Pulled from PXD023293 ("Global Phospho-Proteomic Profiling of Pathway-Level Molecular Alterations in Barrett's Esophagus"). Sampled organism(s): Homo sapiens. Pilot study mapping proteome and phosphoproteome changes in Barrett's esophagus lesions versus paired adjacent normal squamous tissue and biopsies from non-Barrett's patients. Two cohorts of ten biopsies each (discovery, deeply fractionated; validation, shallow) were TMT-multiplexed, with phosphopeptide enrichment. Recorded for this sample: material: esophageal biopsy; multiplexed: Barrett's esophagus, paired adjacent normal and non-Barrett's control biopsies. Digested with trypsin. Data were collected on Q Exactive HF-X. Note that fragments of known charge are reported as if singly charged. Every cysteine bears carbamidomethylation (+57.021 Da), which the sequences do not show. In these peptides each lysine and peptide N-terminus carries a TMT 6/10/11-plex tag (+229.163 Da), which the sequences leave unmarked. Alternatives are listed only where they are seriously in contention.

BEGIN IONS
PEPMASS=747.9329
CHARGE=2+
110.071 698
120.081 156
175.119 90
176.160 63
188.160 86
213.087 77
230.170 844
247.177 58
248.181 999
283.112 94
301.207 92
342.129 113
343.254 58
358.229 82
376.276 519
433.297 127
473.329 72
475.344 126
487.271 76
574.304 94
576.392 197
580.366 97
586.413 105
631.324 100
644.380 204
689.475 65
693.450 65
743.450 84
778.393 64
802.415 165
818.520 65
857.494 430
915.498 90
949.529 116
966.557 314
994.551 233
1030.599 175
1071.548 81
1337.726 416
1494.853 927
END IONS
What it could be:
  AGESVELFGK: 99%
Mods: only the fixed ones; Elemental formula: C62[13C]8H113N13[15N]2O20; Mass error: +1.1 ppm; Matched intensity: 39%; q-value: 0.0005; Precursor neutral mass: 1493.851 Da; Residues whose order the peaks leave open: V5-E6
Marked peaks: 120.081 = imm(F), 230.170 = intact tag, 301.207 = b1, 358.229 = b2, 376.276 = y1, 433.297 = y2, 487.271 = b3, 574.304 = b4, 580.366 = y3, 693.450 = y4, 802.415 = b6, 915.498 = b7, 1494.853 = precursor